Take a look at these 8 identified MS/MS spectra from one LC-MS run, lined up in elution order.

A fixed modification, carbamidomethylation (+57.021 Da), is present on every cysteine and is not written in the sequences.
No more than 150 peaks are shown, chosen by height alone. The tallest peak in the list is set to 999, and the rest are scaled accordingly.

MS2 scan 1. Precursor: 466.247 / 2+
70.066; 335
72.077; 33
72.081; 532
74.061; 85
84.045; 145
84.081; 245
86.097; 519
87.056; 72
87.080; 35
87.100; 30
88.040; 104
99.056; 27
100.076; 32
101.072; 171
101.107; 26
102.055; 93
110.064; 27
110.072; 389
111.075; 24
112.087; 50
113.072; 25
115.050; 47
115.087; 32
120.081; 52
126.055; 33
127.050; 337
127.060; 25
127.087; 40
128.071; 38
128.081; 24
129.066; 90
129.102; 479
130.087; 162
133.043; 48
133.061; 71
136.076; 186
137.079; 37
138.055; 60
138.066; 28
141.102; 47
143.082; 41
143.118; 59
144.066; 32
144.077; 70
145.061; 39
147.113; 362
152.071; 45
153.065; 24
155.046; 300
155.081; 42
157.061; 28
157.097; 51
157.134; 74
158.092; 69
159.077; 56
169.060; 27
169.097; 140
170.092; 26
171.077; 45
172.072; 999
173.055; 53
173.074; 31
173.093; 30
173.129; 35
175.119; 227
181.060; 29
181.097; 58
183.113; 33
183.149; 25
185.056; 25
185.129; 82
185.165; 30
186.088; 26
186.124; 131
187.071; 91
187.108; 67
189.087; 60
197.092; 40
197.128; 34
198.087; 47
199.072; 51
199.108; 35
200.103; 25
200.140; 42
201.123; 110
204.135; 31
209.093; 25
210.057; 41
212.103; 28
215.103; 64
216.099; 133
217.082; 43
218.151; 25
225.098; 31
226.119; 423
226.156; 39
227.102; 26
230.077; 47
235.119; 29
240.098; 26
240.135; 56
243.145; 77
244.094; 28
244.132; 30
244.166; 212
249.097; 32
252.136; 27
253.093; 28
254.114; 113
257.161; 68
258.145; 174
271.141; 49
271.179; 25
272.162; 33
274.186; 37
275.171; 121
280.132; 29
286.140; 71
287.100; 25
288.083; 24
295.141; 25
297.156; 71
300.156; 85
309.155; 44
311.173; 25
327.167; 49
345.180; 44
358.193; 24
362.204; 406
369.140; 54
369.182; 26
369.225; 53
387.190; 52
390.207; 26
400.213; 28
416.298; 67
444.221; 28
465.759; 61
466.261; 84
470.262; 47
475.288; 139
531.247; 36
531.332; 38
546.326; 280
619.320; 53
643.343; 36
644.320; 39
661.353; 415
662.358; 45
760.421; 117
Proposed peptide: GNVDALSQK
Estimated probability: 99%
Monoisotopic mass: 930.4771 Da; Matched intensity: 55%; Cleavages seen: 7 of 8; Protein match: Brix domain-containing protein (lpd-6, O44991); Order taken from the database: G1-N2
Peak annotations: 72.081 -> V immonium; 84.045 -> Q-NH3 immonium; 84.081 -> K-NH3 immonium; 86.097 -> L/I immonium; 87.056 -> N immonium; 87.100 -> L/I immonium M+1; 88.040 -> D immonium; 101.072 -> Q immonium; 101.107 -> K immonium; 129.102 -> y1-H2O; 130.087 -> y1-NH3; 144.077 -> a2; 147.113 -> y1; 155.046 -> b2-NH3; 157.134 -> internal AL-CO; 159.077 -> internal DA-CO; 172.072 -> b2; 173.074 -> b2 M+1; 173.129 -> internal LS-CO; 183.113 -> internal LS-H2O; 185.129 -> internal AL; 187.071 -> internal DA; 187.108 -> internal VD-CO; 198.087 -> internal SQ-H2O; 201.123 -> internal LS; 215.103 -> internal VD; 216.099 -> internal SQ; 243.145 -> a3; 254.114 -> b3-NH3; 257.161 -> y2-H2O; 258.145 -> y2-NH3; 271.141 -> b3; 272.162 -> internal ALS; 275.171 -> y2; 286.140 -> internal VDA; 300.156 -> internal DAL; 345.180 -> y3-NH3; 362.204 -> y3; 369.140 -> b4-NH3; 387.190 -> internal DALS; 475.288 -> y4; 546.326 -> y5; 643.343 -> y6-H2O; 644.320 -> y6-NH3; 661.353 -> y6; 662.358 -> y6 M+1; 760.421 -> y7

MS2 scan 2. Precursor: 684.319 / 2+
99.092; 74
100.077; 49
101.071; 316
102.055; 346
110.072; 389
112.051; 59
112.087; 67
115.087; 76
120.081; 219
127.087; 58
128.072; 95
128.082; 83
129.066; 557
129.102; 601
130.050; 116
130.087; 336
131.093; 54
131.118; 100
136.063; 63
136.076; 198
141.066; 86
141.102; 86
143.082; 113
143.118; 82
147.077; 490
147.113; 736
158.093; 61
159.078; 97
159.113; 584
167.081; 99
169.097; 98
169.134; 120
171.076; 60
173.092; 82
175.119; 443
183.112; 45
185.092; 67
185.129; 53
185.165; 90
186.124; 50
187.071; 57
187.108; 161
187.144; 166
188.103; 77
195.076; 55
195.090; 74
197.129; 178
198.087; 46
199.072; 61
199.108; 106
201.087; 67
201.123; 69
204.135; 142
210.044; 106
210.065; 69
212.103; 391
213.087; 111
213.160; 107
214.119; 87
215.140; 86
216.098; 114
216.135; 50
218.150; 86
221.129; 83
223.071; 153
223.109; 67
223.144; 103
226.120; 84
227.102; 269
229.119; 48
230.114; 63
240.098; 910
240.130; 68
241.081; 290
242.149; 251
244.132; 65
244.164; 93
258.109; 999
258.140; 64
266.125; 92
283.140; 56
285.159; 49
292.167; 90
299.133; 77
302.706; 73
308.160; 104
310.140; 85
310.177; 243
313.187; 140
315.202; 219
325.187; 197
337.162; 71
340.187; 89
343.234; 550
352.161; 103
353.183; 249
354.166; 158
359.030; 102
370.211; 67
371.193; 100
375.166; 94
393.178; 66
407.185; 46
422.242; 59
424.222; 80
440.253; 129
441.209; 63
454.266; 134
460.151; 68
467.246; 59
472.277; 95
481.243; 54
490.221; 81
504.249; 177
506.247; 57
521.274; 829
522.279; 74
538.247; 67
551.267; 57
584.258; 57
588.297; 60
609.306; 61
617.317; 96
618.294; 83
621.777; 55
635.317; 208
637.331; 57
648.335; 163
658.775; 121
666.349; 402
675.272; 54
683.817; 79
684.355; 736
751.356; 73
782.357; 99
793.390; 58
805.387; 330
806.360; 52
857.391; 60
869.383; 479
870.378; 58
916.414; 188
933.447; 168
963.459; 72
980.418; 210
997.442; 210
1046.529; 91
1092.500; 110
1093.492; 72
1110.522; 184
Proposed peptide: EQIQSM[+15.9949]NPNYK
Estimated probability: 99%
Monoisotopic mass: 1366.6187 Da; Matched intensity: 39%; Cleavages seen: 9 of 10; Protein match: Glycogen synthase kinase-3 (gsk-3, Q9U2Q9); Order taken from the database: E1-Q2
Peak annotations: 101.071 -> Q immonium; 102.055 -> a1; 129.102 -> y1-H2O; 130.087 -> y1-NH3; 136.076 -> Y immonium; 147.113 -> y1; 230.114 -> a2; 240.098 -> b2-H2O; 241.081 -> b2-NH3; 258.109 -> b2; 292.167 -> y2-H2O; 310.177 -> y2; 353.183 -> b3-H2O; 354.166 -> b3-NH3; 370.211 -> internal QIQ; 371.193 -> b3; 375.166 -> internal PNY; 424.222 -> y3; 481.243 -> b4-H2O; 490.221 -> y8-H2O^2; 504.249 -> y4-NH3; 521.274 -> y4; 522.279 -> y4 M+1; 618.294 -> y5-NH3; 635.317 -> y5; 782.357 -> y6; 805.387 -> y7-CH4SO; 869.383 -> y7; 933.447 -> y8-CH4SO; 980.418 -> y8-NH3; 997.442 -> y8; 1046.529 -> y9-CH4SO; 1110.522 -> y9

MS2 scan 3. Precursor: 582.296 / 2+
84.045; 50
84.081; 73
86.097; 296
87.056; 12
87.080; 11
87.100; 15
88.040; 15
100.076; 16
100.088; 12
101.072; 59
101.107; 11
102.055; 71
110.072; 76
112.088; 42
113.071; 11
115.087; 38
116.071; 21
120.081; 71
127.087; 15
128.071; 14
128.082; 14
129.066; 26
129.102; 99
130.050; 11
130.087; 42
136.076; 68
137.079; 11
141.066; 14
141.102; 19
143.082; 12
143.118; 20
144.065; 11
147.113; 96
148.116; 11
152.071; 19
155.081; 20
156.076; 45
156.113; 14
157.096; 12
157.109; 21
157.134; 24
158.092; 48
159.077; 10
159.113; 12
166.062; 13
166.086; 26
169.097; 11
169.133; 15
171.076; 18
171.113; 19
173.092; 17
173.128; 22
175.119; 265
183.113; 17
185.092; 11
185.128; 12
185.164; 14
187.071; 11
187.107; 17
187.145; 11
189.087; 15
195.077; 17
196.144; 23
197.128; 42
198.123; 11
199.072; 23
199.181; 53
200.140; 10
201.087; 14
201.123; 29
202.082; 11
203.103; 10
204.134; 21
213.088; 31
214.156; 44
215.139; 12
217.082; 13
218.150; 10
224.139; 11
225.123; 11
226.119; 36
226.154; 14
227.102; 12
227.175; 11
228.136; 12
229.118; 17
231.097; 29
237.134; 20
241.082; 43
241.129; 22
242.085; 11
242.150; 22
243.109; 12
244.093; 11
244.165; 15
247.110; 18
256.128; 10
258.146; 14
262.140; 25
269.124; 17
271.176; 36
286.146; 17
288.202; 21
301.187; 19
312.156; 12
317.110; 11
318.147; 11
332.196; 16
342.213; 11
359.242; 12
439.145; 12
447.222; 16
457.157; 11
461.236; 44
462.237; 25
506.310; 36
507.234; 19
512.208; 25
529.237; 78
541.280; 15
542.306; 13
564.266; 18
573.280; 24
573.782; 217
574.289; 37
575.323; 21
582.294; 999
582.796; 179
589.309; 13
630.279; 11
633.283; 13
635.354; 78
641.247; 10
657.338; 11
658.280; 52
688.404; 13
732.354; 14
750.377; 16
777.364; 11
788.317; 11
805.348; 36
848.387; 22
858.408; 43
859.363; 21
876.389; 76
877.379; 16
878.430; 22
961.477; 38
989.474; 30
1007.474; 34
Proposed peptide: REQDEFAIR
Estimated probability: 99%
Monoisotopic mass: 1162.5731 Da; Matched intensity: 59%; Cleavages seen: 8 of 8; Protein match: Probable 3-ketoacyl-CoA thiolase (hadb-1, P34255); Order taken from the database: none
Peak annotations: 84.045 -> E-H2O immonium; 86.097 -> L/I immonium; 87.100 -> L/I immonium M+1; 88.040 -> D immonium; 101.072 -> Q immonium; 102.055 -> E immonium; 112.088 -> R-NH3 immonium; 120.081 -> F immonium; 157.109 -> y1-H2O; 157.134 -> internal AI-CO; 158.092 -> y1-NH3; 175.119 -> y1; 185.128 -> internal AI; 244.093 -> internal QD; 269.124 -> b2-NH3; 271.176 -> y2-NH3; 286.146 -> b2; 288.202 -> y2; 332.196 -> internal FAI; 342.213 -> y3-NH3; 359.242 -> y3; 461.236 -> internal EFAI; 462.237 -> internal EFAI M+1; 506.310 -> y4; 512.208 -> b4-NH3; 529.237 -> b4; 573.280 -> p-H2O^2; 573.782 -> p-NH3^2; 582.294 -> p^2; 582.796 -> p^2 M+1; 635.354 -> y5; 641.247 -> b5-NH3; 658.280 -> b5; 732.354 -> y6-H2O; 750.377 -> y6; 788.317 -> b6-NH3; 805.348 -> b6; 848.387 -> a7; 859.363 -> b7-NH3; 876.389 -> b7; 878.430 -> y7; 961.477 -> a8; 989.474 -> b8; 1007.474 -> y8

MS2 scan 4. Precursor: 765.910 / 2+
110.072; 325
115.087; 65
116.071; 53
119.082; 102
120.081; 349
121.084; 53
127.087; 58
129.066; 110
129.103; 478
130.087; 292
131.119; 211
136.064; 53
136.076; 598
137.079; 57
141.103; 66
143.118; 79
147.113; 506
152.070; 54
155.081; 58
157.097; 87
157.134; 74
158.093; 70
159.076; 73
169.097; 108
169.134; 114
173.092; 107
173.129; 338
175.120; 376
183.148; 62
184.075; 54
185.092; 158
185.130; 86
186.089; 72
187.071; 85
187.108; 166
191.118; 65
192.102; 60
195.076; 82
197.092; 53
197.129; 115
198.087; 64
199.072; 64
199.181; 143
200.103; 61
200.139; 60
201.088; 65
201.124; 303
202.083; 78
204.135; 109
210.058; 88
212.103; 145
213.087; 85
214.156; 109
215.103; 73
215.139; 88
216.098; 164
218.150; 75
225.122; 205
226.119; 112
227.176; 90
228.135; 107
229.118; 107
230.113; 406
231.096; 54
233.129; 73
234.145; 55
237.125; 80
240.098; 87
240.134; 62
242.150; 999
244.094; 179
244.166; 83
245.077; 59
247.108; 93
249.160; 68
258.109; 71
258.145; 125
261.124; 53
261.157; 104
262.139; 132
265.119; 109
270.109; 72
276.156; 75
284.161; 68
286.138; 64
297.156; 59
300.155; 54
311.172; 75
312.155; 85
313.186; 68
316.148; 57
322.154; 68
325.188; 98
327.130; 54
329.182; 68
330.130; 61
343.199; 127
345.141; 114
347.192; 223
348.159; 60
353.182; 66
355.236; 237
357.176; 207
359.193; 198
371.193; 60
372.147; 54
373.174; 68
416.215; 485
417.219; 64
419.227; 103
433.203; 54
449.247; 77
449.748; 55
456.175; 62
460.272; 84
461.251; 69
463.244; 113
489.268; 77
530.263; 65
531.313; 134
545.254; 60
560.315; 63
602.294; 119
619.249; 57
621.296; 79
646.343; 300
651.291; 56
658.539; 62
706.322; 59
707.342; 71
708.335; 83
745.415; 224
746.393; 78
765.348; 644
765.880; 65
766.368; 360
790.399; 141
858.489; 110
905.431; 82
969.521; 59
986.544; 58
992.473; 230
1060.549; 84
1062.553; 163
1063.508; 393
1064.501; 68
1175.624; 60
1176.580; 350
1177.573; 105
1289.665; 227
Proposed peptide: LQIIASDTEVSAQR
Estimated probability: 99%
Monoisotopic mass: 1529.8049 Da; Matched intensity: 20%; Cleavages seen: 9 of 13; Protein match: Eukaryotic translation initiation factor 2-alpha kinase pek-1 (pek-1, Q19192); Order taken from the database: L1-Q2, T8-E9, S11-Q13
Peak annotations: 158.093 -> y1-NH3; 175.120 -> y1; 214.156 -> a2; 225.122 -> b2-NH3; 240.134 -> internal VSA-H2O; 242.150 -> b2; 258.145 -> internal VSA; 355.236 -> b3; 461.251 -> y4; 560.315 -> y5; 790.399 -> y7; 905.431 -> y8; 992.473 -> y9; 1063.508 -> y10; 1176.580 -> y11; 1177.573 -> y11 M+1; 1289.665 -> y12

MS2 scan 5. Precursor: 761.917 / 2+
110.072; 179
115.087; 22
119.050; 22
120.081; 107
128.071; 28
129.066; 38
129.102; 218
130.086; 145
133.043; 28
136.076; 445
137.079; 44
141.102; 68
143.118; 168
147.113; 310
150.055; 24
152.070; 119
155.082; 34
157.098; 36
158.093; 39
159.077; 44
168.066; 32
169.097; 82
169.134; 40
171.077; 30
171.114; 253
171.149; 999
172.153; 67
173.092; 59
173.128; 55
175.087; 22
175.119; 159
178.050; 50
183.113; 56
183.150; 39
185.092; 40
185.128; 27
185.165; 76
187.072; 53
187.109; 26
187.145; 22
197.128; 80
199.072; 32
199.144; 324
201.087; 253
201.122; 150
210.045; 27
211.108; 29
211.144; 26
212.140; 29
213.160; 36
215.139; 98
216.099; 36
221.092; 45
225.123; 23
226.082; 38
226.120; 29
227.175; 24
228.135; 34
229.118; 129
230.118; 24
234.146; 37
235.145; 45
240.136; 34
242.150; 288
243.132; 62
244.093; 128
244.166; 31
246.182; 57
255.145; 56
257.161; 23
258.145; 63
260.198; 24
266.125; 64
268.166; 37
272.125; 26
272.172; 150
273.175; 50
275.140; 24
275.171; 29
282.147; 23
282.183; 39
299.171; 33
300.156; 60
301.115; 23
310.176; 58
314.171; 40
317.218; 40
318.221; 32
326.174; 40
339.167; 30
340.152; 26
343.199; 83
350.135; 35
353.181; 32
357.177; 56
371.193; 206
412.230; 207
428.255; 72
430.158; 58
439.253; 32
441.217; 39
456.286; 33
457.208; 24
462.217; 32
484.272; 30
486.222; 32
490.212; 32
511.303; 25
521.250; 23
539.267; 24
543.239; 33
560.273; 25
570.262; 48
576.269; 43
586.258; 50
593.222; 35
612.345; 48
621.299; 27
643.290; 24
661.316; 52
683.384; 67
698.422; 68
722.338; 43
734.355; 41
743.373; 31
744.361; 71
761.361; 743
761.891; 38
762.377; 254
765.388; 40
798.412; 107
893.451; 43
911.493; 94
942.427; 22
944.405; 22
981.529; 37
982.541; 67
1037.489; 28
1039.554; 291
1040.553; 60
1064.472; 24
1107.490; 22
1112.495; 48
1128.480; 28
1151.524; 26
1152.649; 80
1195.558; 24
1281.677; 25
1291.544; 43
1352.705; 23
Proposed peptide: GIAEIGAIDATVHQK
Estimated probability: 99%
Monoisotopic mass: 1521.8151 Da; Matched intensity: 28%; Cleavages seen: 12 of 14; Protein match: protein disulfide-isomerase (CELE_Y49E10.4, Q9XTU8); Order taken from the database: G1-I2, A7-I8
Peak annotations: 110.072 -> H immonium; 129.102 -> y1-H2O; 130.086 -> y1-NH3; 143.118 -> a2; 147.113 -> y1; 171.114 -> b2; 242.150 -> b3; 257.161 -> y2-H2O; 258.145 -> y2-NH3; 275.171 -> y2; 282.147 -> internal EIG-H2O; 300.156 -> internal EIG; 314.171 -> internal IAE; 343.199 -> a4; 353.181 -> b4-H2O; 357.177 -> internal GAID; 371.193 -> b4; 412.230 -> y3; 484.272 -> b5; 511.303 -> y4; 683.384 -> y6; 798.412 -> y7; 911.493 -> b10; 982.541 -> y9; 1039.554 -> y10; 1040.553 -> y10 M+1; 1152.649 -> y11; 1281.677 -> y12

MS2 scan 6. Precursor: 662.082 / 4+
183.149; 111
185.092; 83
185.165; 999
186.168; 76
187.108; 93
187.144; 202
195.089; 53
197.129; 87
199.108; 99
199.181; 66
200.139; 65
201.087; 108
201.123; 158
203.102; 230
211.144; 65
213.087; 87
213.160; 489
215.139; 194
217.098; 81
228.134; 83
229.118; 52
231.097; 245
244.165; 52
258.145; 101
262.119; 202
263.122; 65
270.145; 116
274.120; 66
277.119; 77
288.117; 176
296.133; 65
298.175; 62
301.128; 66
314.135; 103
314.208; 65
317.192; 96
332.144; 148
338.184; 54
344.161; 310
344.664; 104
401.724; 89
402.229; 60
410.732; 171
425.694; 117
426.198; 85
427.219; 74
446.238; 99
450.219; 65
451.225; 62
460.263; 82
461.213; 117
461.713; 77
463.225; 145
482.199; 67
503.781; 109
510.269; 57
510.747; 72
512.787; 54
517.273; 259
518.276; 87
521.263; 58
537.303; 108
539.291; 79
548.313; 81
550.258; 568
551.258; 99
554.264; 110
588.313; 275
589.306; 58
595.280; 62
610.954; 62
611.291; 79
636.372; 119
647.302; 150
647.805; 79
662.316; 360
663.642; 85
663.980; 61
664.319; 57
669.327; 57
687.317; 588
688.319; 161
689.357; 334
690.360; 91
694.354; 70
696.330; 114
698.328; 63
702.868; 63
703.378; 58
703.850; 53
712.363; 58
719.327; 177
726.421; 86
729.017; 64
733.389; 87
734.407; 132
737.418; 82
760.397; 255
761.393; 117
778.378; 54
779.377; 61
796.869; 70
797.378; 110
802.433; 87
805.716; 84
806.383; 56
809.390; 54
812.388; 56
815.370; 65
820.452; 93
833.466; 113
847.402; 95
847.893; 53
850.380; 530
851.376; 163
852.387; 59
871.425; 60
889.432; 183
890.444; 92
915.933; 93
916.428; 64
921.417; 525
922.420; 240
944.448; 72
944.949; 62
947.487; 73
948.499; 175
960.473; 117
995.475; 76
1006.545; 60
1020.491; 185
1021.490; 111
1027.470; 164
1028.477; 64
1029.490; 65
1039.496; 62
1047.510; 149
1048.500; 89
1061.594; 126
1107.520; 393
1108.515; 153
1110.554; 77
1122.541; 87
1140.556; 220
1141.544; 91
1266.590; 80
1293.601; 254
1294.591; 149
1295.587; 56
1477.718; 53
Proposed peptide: VLTETLTGHTDAIWSVAYHSSNSR
Estimated probability: 99%
Monoisotopic mass: 2644.2881 Da; Matched intensity: 50%; Cleavages seen: 16 of 23; Protein match: Striatin N-terminal domain-containing protein (cash-1, A0A486WY88); Order taken from the database: V1-L2, E4-T7, S21-R24
Peak annotations: 185.165 -> a2; 186.168 -> a2 M+1; 187.108 -> internal SV; 187.144 -> internal LT-CO; 195.089 -> internal GH; 197.129 -> internal LT-H2O; 203.102 -> internal TE-CO; 213.087 -> internal TE-H2O; 213.160 -> b2; 215.139 -> internal LT; 231.097 -> internal TE; 258.145 -> internal SVA; 274.120 -> internal WS; 288.117 -> internal TDA; 301.128 -> internal YH; 314.135 -> internal TET-H2O; 314.208 -> b3; 332.144 -> internal TET; 344.161 -> y6^2; 344.664 -> y6^2 M+1; 425.694 -> y7^2; 426.198 -> y7^2 M+1; 461.213 -> y8^2; 461.713 -> y8^2 M+1; 463.225 -> y4; 510.747 -> y9^2; 550.258 -> y5; 551.258 -> y5 M+1; 554.264 -> y10^2; 610.954 -> y16^3; 611.291 -> y16^3 M+1; 647.302 -> y11^2; 647.805 -> y11^2 M+1; 687.317 -> y6; 688.319 -> y6 M+1; 703.850 -> y12^2; 796.869 -> y14^2; 847.402 -> y15^2; 850.380 -> y7; 851.376 -> y7 M+1; 852.387 -> y7 M+2; 915.933 -> y16^2; 916.428 -> y16^2 M+1; 921.417 -> y8; 922.420 -> y8 M+1; 944.448 -> y17^2; 944.949 -> y17^2 M+1; 1020.491 -> y9; 1021.490 -> y9 M+1; 1107.520 -> y10; 1108.515 -> y10 M+1; 1293.601 -> y11; 1477.718 -> y13

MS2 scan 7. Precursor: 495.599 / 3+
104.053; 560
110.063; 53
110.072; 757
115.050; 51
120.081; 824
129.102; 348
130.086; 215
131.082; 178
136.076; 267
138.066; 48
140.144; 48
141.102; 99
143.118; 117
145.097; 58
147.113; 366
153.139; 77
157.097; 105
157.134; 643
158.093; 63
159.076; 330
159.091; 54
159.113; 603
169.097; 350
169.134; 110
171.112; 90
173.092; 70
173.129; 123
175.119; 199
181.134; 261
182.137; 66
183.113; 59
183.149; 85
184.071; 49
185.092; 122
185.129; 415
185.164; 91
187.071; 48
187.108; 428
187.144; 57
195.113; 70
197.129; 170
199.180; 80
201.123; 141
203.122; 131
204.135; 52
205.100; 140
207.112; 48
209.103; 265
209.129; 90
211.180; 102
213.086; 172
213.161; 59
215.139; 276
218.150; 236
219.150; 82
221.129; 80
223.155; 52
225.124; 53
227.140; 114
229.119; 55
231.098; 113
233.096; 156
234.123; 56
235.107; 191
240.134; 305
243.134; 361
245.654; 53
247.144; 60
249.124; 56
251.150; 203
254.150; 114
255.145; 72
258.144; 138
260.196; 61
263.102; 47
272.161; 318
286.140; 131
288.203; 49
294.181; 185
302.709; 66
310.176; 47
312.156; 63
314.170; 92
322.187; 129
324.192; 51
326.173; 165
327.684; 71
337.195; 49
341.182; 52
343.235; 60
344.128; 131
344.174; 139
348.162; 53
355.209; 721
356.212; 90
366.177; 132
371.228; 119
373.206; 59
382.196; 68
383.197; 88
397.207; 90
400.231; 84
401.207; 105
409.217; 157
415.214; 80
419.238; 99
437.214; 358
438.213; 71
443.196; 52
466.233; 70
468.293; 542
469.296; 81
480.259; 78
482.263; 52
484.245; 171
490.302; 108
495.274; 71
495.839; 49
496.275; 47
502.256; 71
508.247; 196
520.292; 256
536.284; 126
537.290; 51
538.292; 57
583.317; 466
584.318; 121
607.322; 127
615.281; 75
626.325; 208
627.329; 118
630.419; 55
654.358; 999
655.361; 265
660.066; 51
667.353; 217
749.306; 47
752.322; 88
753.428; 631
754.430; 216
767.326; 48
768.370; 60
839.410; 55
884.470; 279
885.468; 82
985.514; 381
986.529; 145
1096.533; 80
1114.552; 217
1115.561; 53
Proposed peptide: VSALETMVADLHAK
Estimated probability: 99%
Monoisotopic mass: 1483.7705 Da; Matched intensity: 62%; Cleavages seen: 12 of 13; Protein match: ZZ-type domain-containing protein (sqst-1, Q22436); Order taken from the database: V1-S2
Peak annotations: 104.053 -> M immonium; 110.072 -> H immonium; 129.102 -> y1-H2O; 130.086 -> y1-NH3; 131.082 -> internal SA-CO; 143.118 -> internal VA-CO; 147.113 -> y1; 157.134 -> internal AL-CO; 159.076 -> internal SA; 159.113 -> a2; 169.097 -> b2-H2O; 171.112 -> internal VA; 185.129 -> internal AL; 187.071 -> internal AD; 187.108 -> b2; 201.123 -> y2-NH3; 205.100 -> internal TM-CO; 209.103 -> internal HA; 213.086 -> internal ET-H2O; 215.139 -> internal LE-CO; 218.150 -> y2; 223.155 -> internal LH-CO; 225.124 -> internal LE-H2O; 229.119 -> internal DL; 231.098 -> internal ET; 233.096 -> internal TM; 240.134 -> b3-H2O; 243.134 -> internal LE; 251.150 -> internal LH; 254.150 -> internal SAL-H2O; 258.144 -> b3; 272.161 -> internal SAL; 286.140 -> internal VAD; 314.170 -> internal ALE; 322.187 -> internal LHA; 327.684 -> y6^2; 337.195 -> y3-H2O; 343.235 -> a4; 355.209 -> y3; 356.212 -> y3 M+1; 366.177 -> internal DLH; 371.228 -> b4; 437.214 -> internal ADLH; 438.213 -> internal ADLH M+1; 468.293 -> y4; 469.296 -> y4 M+1; 482.263 -> b5-H2O; 583.317 -> y5; 584.318 -> y5 M+1; 654.358 -> y6; 655.361 -> y6 M+1; 753.428 -> y7; 754.430 -> y7 M+1; 884.470 -> y8; 885.468 -> y8 M+1; 985.514 -> y9; 1096.533 -> y10-H2O; 1114.552 -> y10; 1115.561 -> y10 M+1

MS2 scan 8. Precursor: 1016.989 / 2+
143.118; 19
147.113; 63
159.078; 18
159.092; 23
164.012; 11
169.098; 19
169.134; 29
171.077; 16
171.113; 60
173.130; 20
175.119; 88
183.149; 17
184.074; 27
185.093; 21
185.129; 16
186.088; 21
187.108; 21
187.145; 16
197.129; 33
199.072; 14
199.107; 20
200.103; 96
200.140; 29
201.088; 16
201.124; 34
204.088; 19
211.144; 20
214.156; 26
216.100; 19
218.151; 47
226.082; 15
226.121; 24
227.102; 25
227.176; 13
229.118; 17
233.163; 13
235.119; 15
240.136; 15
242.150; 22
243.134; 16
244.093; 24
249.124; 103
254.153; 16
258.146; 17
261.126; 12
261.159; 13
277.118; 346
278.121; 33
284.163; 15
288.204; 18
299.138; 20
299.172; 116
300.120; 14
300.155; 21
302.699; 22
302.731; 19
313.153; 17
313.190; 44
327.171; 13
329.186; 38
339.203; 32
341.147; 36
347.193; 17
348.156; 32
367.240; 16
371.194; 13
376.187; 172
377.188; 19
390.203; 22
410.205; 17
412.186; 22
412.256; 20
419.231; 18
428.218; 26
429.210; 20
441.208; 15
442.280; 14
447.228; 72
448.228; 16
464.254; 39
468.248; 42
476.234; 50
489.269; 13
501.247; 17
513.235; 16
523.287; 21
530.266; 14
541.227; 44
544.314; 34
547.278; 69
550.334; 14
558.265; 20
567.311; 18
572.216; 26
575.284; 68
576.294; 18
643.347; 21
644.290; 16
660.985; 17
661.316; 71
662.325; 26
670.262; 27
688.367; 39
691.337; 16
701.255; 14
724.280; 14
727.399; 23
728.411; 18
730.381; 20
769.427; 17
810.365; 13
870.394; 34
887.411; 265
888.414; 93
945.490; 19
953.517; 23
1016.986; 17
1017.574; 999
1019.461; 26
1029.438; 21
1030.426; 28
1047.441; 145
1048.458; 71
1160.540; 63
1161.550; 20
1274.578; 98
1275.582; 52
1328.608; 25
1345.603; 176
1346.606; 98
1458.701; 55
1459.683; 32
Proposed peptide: FEVAQIANLCPENAEEAK
Estimated probability: 99%
Monoisotopic mass: 2031.9572 Da; Matched intensity: 56%; Cleavages seen: 15 of 17; Protein match: RNA polymerase Rpb4/RPC9 core domain-containing protein (rpb-4, O02092); Order taken from the database: F1-E2, P11-E12
Peak annotations: 143.118 -> internal VA-CO; 147.113 -> y1; 171.113 -> internal VA; 185.129 -> internal IA; 186.088 -> internal AN; 199.107 -> internal PE-CO; 200.103 -> internal AQ; 200.140 -> y2-H2O; 201.088 -> internal AE; 201.124 -> y2-NH3; 214.156 -> internal QI-CO; 216.100 -> internal EN-CO; 218.151 -> y2; 226.082 -> internal EN-H2O; 227.102 -> internal PE; 229.118 -> internal EV; 242.150 -> internal QI; 244.093 -> internal EN; 249.124 -> a2; 277.118 -> b2; 278.121 -> b2 M+1; 299.172 -> internal VAQ; 300.155 -> internal EVA; 313.190 -> internal AQI; 329.186 -> y3-H2O; 341.147 -> internal PEN; 347.193 -> y3; 376.187 -> b3; 377.188 -> b3 M+1; 412.186 -> internal PENA; 412.256 -> internal VAQI; 419.231 -> a4; 428.218 -> internal EVAQ; 429.210 -> b4-H2O; 447.228 -> b4; 448.228 -> b4 M+1; 476.234 -> y4; 541.227 -> internal PENAE; 547.278 -> y5; 575.284 -> b5; 644.290 -> y6-NH3; 661.316 -> y6; 662.325 -> y6 M+1; 688.367 -> b6; 870.394 -> y8-NH3; 887.411 -> y8; 888.414 -> y8 M+1; 1016.986 -> p^2; 1029.438 -> y9-H2O; 1030.426 -> y9-NH3; 1047.441 -> y9; 1160.540 -> y10; 1161.550 -> y10 M+1; 1274.578 -> y11; 1275.582 -> y11 M+1; 1345.603 -> y12; 1346.606 -> y12 M+1; 1458.701 -> y13

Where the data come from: The study covers Caenorhabditis elegans and Homo sapiens. Digestion was done with trypsin. Fragment spectra were generated by HCD and measured on Q Exactive HF.